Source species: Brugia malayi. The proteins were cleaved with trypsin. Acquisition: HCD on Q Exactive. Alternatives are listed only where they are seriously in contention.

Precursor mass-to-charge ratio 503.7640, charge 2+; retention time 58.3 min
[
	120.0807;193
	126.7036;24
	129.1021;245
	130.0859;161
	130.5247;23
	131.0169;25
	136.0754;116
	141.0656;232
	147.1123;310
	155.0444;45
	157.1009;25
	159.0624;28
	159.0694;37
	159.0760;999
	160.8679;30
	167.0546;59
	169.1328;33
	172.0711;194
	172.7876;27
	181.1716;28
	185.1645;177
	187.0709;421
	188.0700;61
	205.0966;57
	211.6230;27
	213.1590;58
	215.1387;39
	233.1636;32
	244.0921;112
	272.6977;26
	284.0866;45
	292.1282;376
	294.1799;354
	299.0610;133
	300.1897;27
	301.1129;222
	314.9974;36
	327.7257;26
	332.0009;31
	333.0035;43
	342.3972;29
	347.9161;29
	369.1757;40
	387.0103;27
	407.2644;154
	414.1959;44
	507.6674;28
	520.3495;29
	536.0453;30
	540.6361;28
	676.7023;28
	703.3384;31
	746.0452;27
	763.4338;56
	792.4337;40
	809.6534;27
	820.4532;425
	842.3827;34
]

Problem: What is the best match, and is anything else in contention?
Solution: DAGNEIIFK
Certainty: almost certain, 99%
Other contenders: none found

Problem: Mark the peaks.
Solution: F immonium (120.0807), y1-18 (129.1021), y1-17 (130.0859), y1 (147.1123), a2 (159.0760), internal GN (172.0711), b2 (187.0709), b3 (244.0921), y2 (294.1799), internal GNE (301.1129), y3 (407.2644), internal GNEI (414.1959), y4 (520.3495), y6 (763.4338), y7 (820.4532)

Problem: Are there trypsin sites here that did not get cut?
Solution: No site was missed.

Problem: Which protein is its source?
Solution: BMA-SPG-7, isoform d (bma-spg-7, A0A0I9NBH9), residues 561 to 569.